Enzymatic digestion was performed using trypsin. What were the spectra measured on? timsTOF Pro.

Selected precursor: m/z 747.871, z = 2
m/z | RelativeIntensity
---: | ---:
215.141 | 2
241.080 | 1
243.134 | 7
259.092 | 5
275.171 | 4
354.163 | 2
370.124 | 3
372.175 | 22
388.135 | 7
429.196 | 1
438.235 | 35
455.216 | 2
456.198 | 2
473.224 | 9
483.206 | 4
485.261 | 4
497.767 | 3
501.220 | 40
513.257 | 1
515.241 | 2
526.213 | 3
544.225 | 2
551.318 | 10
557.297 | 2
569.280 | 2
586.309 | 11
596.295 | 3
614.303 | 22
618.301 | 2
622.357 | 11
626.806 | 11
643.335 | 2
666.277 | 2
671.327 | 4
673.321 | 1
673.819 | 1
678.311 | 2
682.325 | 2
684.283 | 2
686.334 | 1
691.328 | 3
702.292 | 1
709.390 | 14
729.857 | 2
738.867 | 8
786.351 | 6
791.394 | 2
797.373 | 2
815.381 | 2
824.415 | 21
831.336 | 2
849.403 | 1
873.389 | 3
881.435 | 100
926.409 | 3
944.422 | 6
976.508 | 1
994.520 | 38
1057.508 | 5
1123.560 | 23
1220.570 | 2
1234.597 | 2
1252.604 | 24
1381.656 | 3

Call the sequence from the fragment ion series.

The precursor ion (m/z 747.871, charge 2+) has a neutral mass of 1493.727 Da.

Reading the y ions from the C-terminus, with water plus a proton (19.018) as the start:
y? 275.171: +256.153 = a mass that would fit K + Q
y? 438.235: +163.064 = Y
y? 551.318: +113.083 = L/I
y? 622.357: +71.039 = A
y? 709.390: +87.033 = S
y? 824.415: +115.025 = D
y? 881.435: +57.020 = G
y? 994.520: +113.085 = L/I
y? 1123.560: +129.040 = E
y? 1252.604: +129.044 = E
y? 1381.656: +129.052 = E
Remaining mass between the last y ion and MH+: 113.08 = L/I

b series, reading in from the N-terminus, initial value a proton (1.007):
b2 243.134: +242.127 = a mass that would fit E + L/I, or K + N
b3 372.175: +129.041 = E
b4 501.220: +129.045 = E
b5 614.303: +113.083 = L/I
b6 671.327: +57.024 = G
b7 786.351: +115.024 = D
b8 873.389: +87.038 = S
b9 944.422: +71.033 = A
b10 1057.508: +113.086 = L/I
b11 1220.570: +163.062 = Y
Gap between the last b ion and the whole peptide (MH+, less water): 256.15 = a mass that would fit K + Q

From these steps alone: LEEELGDSALY(256.153 Da). Each L may be isoleucine.

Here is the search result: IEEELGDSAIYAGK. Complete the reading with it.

The gap of 256.153 is AGK, calculated 256.154.
Peptide mass: 1493.725 Da (calculated).

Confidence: 99%
Peak identities: 215.141: a(2) | 241.080: int(EE-18) | 243.134: b(2) | 259.092: int(EE) | 275.171: y(3) | 354.163: b(3)-18 | 370.124: int(EEE-18) | 372.175: b(3) | 388.135: int(EEE) | 429.196: int(EELG) | 438.235: y(4) | 473.224: a(4) | 483.206: b(4)-18 | 497.767: y(10)(2+) | 501.220: b(4) | 551.318: y(5) | 586.309: a(5) | 596.295: b(5)-18 | 614.303: b(5) | 622.357: y(6) | 626.806: y(12)(2+) | 671.327: b(6) | 682.325: y(13)-18(2+) | 691.328: y(13)(2+) | 709.390: y(7) | 738.867: p-18(2+) | 786.351: b(7) | 824.415: y(8) | 873.389: b(8) | 881.435: y(9) | 926.409: b(9)-18 | 944.422: b(9) | 976.508: y(10)-18 | 994.520: y(10) | 1057.508: b(10) | 1123.560: y(11) | 1220.570: b(11) | 1234.597: y(12)-18 | 1252.604: y(12) | 1381.656: y(13)